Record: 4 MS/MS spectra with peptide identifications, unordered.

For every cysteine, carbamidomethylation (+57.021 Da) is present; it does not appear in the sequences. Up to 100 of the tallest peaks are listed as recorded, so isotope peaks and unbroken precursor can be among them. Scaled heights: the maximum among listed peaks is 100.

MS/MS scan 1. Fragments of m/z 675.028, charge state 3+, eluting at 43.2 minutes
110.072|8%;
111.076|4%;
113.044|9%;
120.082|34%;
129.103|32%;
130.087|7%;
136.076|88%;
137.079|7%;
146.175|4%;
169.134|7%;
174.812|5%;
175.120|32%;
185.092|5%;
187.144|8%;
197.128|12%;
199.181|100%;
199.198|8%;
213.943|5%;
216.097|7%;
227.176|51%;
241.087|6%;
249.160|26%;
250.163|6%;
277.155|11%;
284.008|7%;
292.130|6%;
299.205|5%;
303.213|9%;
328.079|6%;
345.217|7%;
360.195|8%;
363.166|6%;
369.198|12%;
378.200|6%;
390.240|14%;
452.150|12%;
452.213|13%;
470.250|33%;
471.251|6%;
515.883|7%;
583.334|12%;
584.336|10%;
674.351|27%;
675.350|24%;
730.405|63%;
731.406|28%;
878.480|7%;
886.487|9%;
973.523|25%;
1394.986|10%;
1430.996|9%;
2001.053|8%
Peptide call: LLYLTTTNESGVFITGHR as its M+1 isotope [highly likely]
Protein match: RPA-related protein RADX (RADX, Q6NSI4); Position in protein: 455-472; Order taken from the database: L4-E9, G11-V12, G16-H17
Annotation: immonium H at 110.072, immonium F at 120.082, immonium Y at 136.076, immonium Y M+1 at 137.079, y1 at 175.120, a2 at 199.181, int. TN at 216.097, b2 at 227.176, int. LY-28 at 249.160, int. LY-28 M+1 at 250.163, int. LY at 277.155, y3 at 369.198, b3 at 390.240, y4 at 470.250, y4 M+1 at 471.251, y5 at 583.334, y5 M+1 at 584.336, y6 at 730.405, y6 M+1 at 731.406, y8 at 886.487, y9 at 973.523

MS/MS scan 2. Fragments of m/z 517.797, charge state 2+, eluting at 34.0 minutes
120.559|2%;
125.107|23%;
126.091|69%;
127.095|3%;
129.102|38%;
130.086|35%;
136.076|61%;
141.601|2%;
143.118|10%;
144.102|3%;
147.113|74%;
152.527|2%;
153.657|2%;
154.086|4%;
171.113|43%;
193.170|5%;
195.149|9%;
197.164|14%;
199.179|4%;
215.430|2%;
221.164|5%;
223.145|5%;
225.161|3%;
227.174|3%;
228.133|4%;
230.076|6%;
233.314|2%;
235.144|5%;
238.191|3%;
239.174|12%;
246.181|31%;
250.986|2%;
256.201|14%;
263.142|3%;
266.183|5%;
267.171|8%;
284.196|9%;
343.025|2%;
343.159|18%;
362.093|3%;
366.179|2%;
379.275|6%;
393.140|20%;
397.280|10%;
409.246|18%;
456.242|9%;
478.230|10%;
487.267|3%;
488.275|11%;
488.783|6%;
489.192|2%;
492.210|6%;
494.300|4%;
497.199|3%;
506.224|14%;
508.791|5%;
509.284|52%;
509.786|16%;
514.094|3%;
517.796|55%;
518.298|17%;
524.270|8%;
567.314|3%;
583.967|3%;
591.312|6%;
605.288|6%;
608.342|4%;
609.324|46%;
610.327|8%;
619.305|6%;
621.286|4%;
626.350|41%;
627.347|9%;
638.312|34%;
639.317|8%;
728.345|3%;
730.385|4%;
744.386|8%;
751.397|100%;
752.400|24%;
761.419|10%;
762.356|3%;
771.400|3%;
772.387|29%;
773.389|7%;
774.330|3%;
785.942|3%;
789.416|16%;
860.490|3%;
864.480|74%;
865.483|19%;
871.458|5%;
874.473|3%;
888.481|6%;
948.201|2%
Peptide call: [Acetyl]-KLINDYVK [almost certain]
Protein match: Alpha-1-antichymotrypsin (SERPINA3, P01011); Position in protein: 178-185; Order taken from the database: none
Annotation: y1-18 at 129.102, y1-17 at 130.086, immonium Y at 136.076, a1 at 143.118, y1 at 147.113, b1 at 171.113, int. LI-28 at 199.179, int. LI at 227.174, int. IN at 228.133, int. ND at 230.076, y2 at 246.181, a2 at 256.201, b2-18 at 266.183, b2-17 at 267.171, b2 at 284.196, int. IND at 343.159, int. NDY at 393.140, b3 at 397.280, y3 at 409.246, int. LIND at 456.242, int. NDYV at 492.210, b4-17 at 494.300, int. INDY at 506.224, precursor-18^2+ at 508.791, precursor-17^2+ at 509.284, precursor-17^2+ M+1 at 509.786, precursor^2+ at 517.796, precursor^2+ M+1 at 518.298, y4 at 524.270, b5-18 at 608.342, b5-17 at 609.324, b5-17 M+1 at 610.327, y5-17 at 621.286, b5 at 626.350, b5 M+1 at 627.347, y5 at 638.312, y5 M+1 at 639.317, y6 at 751.397, y6 M+1 at 752.400, a6 at 761.419, b6-18 at 771.400, b6-17 at 772.387, b6-17 M+1 at 773.389, b6 at 789.416, a7 at 860.490, y7 at 864.480, y7 M+1 at 865.483, b7-17 at 871.458, b7 at 888.481

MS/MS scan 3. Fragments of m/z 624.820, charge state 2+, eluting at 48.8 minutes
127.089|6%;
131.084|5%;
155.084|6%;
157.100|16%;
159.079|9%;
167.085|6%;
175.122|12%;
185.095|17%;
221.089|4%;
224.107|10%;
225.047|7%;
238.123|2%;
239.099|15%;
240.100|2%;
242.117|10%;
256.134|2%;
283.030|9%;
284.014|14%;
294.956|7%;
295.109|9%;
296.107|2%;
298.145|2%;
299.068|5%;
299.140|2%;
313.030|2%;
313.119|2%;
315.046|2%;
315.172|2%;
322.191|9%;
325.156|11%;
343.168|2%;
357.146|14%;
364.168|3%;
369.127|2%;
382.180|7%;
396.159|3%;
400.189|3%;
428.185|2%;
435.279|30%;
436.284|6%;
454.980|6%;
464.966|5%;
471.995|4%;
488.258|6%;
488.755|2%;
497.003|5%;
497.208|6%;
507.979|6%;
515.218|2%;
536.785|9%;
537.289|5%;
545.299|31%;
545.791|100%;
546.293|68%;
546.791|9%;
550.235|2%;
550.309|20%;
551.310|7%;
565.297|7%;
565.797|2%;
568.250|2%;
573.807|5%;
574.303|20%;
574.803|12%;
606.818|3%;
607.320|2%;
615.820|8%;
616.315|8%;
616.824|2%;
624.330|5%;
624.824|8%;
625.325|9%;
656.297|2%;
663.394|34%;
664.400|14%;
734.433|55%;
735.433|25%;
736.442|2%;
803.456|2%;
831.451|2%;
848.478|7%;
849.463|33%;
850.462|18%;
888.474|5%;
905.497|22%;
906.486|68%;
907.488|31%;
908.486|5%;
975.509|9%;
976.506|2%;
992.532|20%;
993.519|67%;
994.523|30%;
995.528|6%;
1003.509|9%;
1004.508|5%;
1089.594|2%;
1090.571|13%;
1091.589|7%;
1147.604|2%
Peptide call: TGPSGN[Deamidated]ALDLFR [almost certain]
Protein match: Solute carrier family 22 member 13 (SLC22A13, Q9Y226); Position in protein: 315-326; Order taken from the database: none
Annotation: int. GP-28 at 127.089, a2 at 131.084, int. GP at 155.084, int. PS-28 at 157.100, b2 at 159.079, int. PS-18 at 167.085, y1 at 175.122, int. PS at 185.095, int. GPS-18 at 224.107, b3-18 at 238.123, int. GPS at 242.117, b3 at 256.134, int. GPSG at 299.140, a4 at 315.172, y2 at 322.191, b4-18 at 325.156, b4 at 343.168, int. PSGN[Deamidated] at 357.146, b5-18 at 382.180, b5 at 400.189, int. PSGN[Deamidated]A at 428.185, y3 at 435.279, y3 M+1 at 436.284, y9-18^2+ at 488.258, y9-18^2+ M+1 at 488.755, b6-18 at 497.208, b6 at 515.218, y10-18^2+ at 536.785, y10-18^2+ M+1 at 537.289, y10^2+ at 545.791, y10^2+ M+1 at 546.293, y10^2+ M+2 at 546.791, y4 at 550.309, y4 M+1 at 551.310, y11-18^2+ at 565.297, y11-18^2+ M+1 at 565.797, b7-18 at 568.250, y11^2+ at 574.303, y11^2+ M+1 at 574.803, precursor-18^2+ at 615.820, precursor^2+ at 624.824, precursor^2+ M+1 at 625.325, y5 at 663.394, y5 M+1 at 664.400, y6 at 734.433, y6 M+1 at 735.433, y6 M+2 at 736.442, y7-18 at 831.451, y7 at 849.463, y7 M+1 at 850.462, y8-18 at 888.474, y8 at 906.486, y8 M+1 at 907.488, y8 M+2 at 908.486, y9-18 at 975.509, y9-18 M+1 at 976.506, y9 at 993.519, y9 M+1 at 994.523, y9 M+2 at 995.528, y10 at 1090.571, y11 at 1147.604

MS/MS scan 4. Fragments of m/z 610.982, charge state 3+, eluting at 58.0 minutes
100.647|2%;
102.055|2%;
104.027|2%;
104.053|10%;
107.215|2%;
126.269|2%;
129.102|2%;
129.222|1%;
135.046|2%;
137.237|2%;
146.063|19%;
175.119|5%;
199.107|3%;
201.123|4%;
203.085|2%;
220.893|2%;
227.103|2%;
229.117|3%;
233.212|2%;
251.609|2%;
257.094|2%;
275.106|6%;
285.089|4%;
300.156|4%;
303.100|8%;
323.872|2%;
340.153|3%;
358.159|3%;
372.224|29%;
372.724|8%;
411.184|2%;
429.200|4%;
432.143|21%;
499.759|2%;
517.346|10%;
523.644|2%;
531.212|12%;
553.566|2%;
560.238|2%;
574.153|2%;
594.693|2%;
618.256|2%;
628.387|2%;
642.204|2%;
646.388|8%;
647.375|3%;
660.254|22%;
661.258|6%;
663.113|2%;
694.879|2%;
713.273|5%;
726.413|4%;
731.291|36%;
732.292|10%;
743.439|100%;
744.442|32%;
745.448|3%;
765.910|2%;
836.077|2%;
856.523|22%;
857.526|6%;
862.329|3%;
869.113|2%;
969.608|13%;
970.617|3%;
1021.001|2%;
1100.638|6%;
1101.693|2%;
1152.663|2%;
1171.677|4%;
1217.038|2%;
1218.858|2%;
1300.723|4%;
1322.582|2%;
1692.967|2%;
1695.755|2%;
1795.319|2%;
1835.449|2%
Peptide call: [Acetyl]-MEEVEAMLLPETLKR [almost certain]
Protein match: Alpha-1-antichymotrypsin (SERPINA3, P01011); Position in protein: 284-298; Order taken from the database: M1-E2, T12-K14
Annotation: immonium E at 102.055, immonium M at 104.053, a1 at 146.063, y1 at 175.119, int. PE-28 at 199.107, int. EV-28 at 201.123, int. AM at 203.085, int. PE at 227.103, int. EV at 229.117, a2 at 275.106, b2-18 at 285.089, int. VEA at 300.156, b2 at 303.100, int. EEV at 358.159, y6^2+ at 372.224, y6^2+ M+1 at 372.724, int. EVEA at 429.200, b3 at 432.143, y4 at 517.346, b4 at 531.212, y5 at 646.388, b5 at 660.254, b5 M+1 at 661.258, y6-17 at 726.413, b6 at 731.291, b6 M+1 at 732.292, y6 at 743.439, y6 M+1 at 744.442, y6 M+2 at 745.448, y7 at 856.523, y7 M+1 at 857.526, b7 at 862.329, y8 at 969.608, y8 M+1 at 970.617, y10 at 1171.677, y11 at 1300.723

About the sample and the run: Species: Homo sapiens. The protein sample was treated with trypsin for digestion. Peptides were fragmented with HCD.